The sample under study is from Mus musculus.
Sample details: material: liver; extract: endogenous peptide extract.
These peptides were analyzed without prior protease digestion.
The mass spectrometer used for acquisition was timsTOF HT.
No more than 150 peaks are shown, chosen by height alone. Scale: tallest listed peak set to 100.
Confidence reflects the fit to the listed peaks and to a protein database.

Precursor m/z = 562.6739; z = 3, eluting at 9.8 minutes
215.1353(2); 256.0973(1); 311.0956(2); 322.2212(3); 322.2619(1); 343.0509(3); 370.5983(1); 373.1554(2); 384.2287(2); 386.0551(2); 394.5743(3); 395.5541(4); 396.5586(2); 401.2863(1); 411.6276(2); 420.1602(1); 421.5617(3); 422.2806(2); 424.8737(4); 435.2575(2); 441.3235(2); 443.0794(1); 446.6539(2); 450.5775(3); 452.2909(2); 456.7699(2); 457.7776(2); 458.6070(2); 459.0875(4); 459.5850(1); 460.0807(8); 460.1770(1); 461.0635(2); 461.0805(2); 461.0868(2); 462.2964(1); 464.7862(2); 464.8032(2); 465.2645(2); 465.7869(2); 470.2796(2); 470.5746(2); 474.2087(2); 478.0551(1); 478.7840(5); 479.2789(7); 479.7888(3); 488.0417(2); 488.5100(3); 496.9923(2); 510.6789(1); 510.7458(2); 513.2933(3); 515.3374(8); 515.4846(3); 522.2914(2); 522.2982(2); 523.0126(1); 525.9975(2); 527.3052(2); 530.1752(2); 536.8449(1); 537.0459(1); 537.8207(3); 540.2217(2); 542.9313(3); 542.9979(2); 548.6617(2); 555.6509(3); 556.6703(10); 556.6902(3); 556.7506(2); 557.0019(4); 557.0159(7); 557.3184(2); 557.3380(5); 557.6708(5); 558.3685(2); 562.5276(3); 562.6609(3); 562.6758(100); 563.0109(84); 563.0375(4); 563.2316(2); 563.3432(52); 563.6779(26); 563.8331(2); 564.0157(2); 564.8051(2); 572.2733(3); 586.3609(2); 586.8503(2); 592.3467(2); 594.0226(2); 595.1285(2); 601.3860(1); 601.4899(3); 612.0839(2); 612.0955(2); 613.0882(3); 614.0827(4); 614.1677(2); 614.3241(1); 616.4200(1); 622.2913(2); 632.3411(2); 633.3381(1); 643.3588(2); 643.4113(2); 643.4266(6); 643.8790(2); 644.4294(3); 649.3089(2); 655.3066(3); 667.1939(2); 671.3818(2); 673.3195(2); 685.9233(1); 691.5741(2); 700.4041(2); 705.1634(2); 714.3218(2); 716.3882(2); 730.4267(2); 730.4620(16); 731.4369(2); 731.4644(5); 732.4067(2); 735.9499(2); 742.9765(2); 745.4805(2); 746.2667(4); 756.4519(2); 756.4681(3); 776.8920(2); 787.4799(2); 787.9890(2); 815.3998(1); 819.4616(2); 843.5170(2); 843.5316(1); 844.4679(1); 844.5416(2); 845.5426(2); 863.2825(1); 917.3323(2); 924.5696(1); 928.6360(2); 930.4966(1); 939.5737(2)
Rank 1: (ac)-ASERKTKLSKNLLR
Certainty: strong, 90%
PTMs: acetylation on the N-terminus
Chemical formula: C72H132N24O22
Theoretical neutral mass: 1684.9948 Da
Precursor mass error: +3.0 ppm
Explained intensity: 56%
Bonds covered: 7 of 13
From protein: M-phase phosphoprotein 6 (Mphosph6, Q9D1Q1)
Measured neutral mass: 1685.000 Da
Order not shown by the fragments: A1-K5, T6-K7
Marked peaks: p^3 562.6758; p^3+i 563.0109; p^3+2i 563.3432; p^3+3i 563.6779; y6 730.4620; p-H2O^3 556.6703; y4 515.3374; y5 643.4266; b8^2 478.7840; y6+i 731.4644; p-H2O^3+3i 557.6708; p-H2O^3+2i 557.3380; p-H2O^3+i 557.0019; y5^2 322.2212; b9-H2O^2 513.2933; y5+i 644.4294; b11^2 643.3588; y7^2 422.2806; b9^2 522.2982; b13^2 756.4519; y7 843.5316; y3 401.2863; y9^2 536.8449; b5 614.3241